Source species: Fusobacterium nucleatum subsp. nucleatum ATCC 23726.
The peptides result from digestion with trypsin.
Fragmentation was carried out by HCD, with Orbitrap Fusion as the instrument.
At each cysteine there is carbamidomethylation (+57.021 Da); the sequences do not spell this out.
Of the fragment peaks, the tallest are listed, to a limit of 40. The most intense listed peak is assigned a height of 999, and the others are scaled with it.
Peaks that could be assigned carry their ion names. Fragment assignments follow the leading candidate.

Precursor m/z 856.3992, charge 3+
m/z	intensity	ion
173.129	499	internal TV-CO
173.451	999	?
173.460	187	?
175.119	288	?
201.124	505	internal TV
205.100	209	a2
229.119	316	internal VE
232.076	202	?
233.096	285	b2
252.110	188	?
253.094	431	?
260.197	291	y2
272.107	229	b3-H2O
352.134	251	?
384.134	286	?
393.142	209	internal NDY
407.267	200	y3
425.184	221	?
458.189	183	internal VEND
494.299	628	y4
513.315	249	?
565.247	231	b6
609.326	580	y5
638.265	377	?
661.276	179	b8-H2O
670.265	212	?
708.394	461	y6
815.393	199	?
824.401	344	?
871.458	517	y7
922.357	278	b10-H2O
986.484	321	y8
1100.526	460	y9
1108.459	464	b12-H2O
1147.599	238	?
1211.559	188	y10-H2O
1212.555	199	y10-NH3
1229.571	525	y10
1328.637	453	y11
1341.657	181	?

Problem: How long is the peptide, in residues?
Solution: The peptide has 24 residues.

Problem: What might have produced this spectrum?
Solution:
  MTGAGFGGCTVSIVENDYVDSFIK (0.99)

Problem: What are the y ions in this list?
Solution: y2, y3, y4, y5, y6, y7, y8, y9, y10 and y11.

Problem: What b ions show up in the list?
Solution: b2 and b6.

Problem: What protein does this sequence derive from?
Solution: Galactokinase (galK, Q8RHD0), residues 337 to 360.